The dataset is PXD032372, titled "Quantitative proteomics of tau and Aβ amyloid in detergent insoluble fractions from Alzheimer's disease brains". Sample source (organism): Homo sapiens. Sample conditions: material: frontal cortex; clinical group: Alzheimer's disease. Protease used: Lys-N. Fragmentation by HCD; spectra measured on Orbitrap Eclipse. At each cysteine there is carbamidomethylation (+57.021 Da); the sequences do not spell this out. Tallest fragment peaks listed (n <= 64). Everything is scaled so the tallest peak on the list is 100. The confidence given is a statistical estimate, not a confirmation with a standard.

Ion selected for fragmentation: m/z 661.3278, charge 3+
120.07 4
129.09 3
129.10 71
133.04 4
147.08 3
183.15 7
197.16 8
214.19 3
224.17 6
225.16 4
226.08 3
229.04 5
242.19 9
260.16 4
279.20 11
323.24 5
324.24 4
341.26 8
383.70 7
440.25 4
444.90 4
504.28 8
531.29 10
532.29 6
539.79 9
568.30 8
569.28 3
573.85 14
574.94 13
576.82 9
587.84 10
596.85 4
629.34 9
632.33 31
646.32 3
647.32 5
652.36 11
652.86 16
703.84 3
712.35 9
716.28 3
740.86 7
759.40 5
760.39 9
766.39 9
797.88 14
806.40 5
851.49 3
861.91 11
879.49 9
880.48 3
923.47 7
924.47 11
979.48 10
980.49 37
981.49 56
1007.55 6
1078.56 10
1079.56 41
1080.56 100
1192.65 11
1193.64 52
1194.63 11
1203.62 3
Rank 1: MREIVHIQAGQCGNQIGA, 0.50 / MREIVHLQAGQCGNQIGA, 0.50
Observed mass: 1980.962 Da
Labelled peaks under the best match: immonium C(cam) (133.04), y2 (147.08), y3 (260.16), b6++ (383.70), b7++ (440.25), b8++ (504.28), b9++ (539.79), b10++ (568.30), b5 (629.34), b11++ (632.33), b12-NH3++ (703.84), b12++ (712.35), b13++ (740.86), b6 (766.39), b14++ (797.88), a7 (851.49), b15++ (861.91), b7 (879.49), b8 (1007.55)
Probably co-isolated: KLVGYLDRNLE, charge 2, m/z 660.37; its peaks: b2 (242.19), b3 (341.26), y4 (531.29), y5 (646.32), y6 (759.40), y8 (979.48)